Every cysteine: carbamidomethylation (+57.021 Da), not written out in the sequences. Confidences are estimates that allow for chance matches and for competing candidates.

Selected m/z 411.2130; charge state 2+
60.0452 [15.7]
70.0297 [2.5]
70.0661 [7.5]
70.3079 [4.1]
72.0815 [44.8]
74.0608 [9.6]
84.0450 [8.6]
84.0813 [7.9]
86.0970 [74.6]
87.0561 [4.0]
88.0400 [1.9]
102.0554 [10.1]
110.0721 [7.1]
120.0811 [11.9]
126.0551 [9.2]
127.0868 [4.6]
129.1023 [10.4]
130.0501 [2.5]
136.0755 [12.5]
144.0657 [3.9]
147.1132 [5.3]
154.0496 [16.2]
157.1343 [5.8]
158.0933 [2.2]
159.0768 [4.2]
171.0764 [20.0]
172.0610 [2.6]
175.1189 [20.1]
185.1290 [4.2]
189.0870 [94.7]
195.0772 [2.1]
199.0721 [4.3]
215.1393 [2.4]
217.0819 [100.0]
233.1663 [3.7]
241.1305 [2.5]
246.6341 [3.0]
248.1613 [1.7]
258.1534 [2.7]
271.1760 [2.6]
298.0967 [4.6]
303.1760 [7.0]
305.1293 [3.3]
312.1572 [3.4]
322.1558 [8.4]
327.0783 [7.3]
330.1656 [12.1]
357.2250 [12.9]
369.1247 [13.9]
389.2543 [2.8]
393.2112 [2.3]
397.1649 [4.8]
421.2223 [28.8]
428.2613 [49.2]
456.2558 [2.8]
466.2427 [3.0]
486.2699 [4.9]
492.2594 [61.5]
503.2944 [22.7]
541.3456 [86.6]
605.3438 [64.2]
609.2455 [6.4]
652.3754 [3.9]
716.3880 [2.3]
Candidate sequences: {"SELAVM(ox)R": "99%"}
Modifications: oxidation on M6 | Molecular formula: C33H60N10O12S | Monoisotopic mass: 820.4113 Da | Precursor error: +0.2 ppm | Intensity explained: 75% | Bond coverage: 5 of 6 | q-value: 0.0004 | Order taken from the database: S1-E2
Annotation: 175.12 = y(1), 322.16 = y(2), 421.22 = y(3), 492.26 = y(4), 246.63 = y(4)++, 605.34 = y(5), 303.18 = y(5)++, 217.08 = b(2), 330.17 = b(3), 158.09 = y(1)-NH3, 305.13 = y(2)-NH3, 357.23 = y(3)-CH4SO, 428.26 = y(4)-CH4SO, 541.35 = y(5)-CH4SO, 271.18 = y(5)-CH4SO++, 199.07 = b(2)-H2O, 312.16 = b(3)-H2O, 60.05 = a(1), 189.09 = a(2), 157.13 = int. LA-CO, 185.13 = int. LA, 72.08 = V immonium, 84.05 = E-H2O immonium, 86.10 = L/I immonium, 102.06 = E immonium

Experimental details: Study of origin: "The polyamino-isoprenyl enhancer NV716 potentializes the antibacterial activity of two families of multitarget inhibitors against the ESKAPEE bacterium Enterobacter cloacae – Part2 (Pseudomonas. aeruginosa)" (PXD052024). Material from Pseudomonas aeruginosa BWHPSA046 was analysed. Recorded for this sample: strain: PAO1; material: total cell lysate; extract: streptavidin enrichment of desthiobiotin-clicked proteins. Peptides were generated by digestion with trypsin. Spectrometer: Q Exactive Plus. Fragment m/z values are singly charged equivalents where a charge could be assigned, and as recorded otherwise.